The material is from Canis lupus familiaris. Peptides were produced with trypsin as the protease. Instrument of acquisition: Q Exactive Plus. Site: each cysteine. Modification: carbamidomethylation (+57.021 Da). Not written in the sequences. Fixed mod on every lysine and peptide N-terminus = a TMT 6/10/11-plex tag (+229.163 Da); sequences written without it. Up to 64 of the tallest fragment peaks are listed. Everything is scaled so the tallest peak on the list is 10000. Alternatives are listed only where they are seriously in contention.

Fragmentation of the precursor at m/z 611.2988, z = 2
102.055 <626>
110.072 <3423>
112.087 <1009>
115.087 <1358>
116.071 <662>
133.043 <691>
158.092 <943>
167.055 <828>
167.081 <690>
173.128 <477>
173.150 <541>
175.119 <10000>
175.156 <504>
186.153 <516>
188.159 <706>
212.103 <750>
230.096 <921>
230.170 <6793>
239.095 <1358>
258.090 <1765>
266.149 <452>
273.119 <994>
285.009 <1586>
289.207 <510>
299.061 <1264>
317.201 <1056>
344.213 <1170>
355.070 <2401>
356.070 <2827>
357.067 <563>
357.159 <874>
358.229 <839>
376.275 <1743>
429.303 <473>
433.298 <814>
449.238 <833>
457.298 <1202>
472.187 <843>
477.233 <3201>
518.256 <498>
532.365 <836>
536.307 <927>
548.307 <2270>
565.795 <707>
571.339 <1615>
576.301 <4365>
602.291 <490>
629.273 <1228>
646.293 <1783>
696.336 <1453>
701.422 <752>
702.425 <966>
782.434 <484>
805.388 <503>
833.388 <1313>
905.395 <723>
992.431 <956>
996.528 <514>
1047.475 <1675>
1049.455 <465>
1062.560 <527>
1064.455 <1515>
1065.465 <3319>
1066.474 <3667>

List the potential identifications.
  SCVPCVDR: strong

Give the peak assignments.
112.087 → imm. R-NH3
133.043 → imm. C(cam)
158.092 → y1-NH3
175.119 → y1
230.170 → tag ion
273.119 → y2-NH3
289.207 → a1
317.201 → b1
357.159 → internal CVP
449.238 → a2
472.187 → internal PCVD
477.233 → b2
548.307 → a3
576.301 → b3
602.291 → parent-H2O 2+
629.273 → y5-NH3
646.293 → y5
805.388 → a5
833.388 → b5
905.395 → y7
1047.475 → b7

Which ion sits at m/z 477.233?
You are looking at b2 at m/z 477.233, which corresponds to the first 2 residues (SC), charge 1+.

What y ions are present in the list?
y1, y5 and y7.